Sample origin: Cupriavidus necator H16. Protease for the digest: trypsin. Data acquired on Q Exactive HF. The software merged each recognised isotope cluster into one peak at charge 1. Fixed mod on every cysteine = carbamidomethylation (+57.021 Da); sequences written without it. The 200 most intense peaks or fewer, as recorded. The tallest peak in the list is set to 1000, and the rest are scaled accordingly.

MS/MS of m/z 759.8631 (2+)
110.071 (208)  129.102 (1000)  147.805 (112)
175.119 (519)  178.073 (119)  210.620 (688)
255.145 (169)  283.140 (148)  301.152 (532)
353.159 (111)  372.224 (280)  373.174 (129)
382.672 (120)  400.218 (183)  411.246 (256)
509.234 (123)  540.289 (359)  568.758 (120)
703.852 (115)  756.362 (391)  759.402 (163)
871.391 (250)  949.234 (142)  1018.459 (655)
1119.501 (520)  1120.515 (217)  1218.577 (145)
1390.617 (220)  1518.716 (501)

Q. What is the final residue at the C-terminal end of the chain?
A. R (arginine).

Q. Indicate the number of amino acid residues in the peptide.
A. Peptide length = 13 residues.

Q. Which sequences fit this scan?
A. KGDVTFDTDEHVR
Match probability: 99%

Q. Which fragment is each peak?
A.
| m/z | ion |
|---|---|
| 110.07 | Imm-H |
| 175.12 | y1 |
| 283.14 | b3-H2O |
| 301.15 | b3 |
| 372.22 | a4 |
| 373.17 | b7-H2O^2 |
| 400.22 | b4 |
| 411.25 | y3 |
| 540.29 | y4 |
| 756.36 | y6 |
| 871.39 | y7 |
| 1018.46 | y8 |
| 1119.50 | y9 |
| 1218.58 | y10 |
| 1390.62 | y12 |
| 1518.72 | precursor |

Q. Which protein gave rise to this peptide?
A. Beta-ketothiolase BktB (bktB, Q0KBP1), residues 209 to 221.

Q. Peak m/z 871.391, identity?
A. The ion y7 gives the peak at m/z 871.391; it corresponds to the last 7 residues (DTDEHVR), charge 1+.

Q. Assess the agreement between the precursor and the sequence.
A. By calculation the m/z is 759.8628, which means an error of +0.4 ppm.